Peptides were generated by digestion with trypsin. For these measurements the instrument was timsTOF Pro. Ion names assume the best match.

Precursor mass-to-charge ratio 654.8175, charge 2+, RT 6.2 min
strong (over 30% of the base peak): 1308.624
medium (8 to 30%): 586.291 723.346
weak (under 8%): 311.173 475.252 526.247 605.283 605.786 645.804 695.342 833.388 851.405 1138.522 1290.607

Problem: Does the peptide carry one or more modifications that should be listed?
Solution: Negative.

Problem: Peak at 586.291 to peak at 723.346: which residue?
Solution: Gap of 137.055 observed, consistent with residue mass 137.059 for histidine (H).

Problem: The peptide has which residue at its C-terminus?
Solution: Residue: arginine (R).

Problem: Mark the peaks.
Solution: 311.173 -> b4-H2O, 526.247 -> y9^2+, 586.291 -> b6, 605.283 -> y11^2+, 605.786 -> y11^2+ isotope, 645.804 -> parent-H2O^2+, 695.342 -> a7, 723.346 -> b7, 833.388 -> y7-H2O, 851.405 -> y7, 1138.522 -> y10, 1308.624 -> parent

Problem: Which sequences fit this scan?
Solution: VASAEQHPQADR
Confidence: 99%
Alternative assignments: none in contention

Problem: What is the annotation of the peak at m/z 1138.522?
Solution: It is y10 at m/z 1138.522: the last 10 residues (SAEQHPQADR), charge 1+.

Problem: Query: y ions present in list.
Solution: y7, y9, y10 and y11.

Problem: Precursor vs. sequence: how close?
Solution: Against the calculated m/z of 654.8182, the error is -1.1 ppm.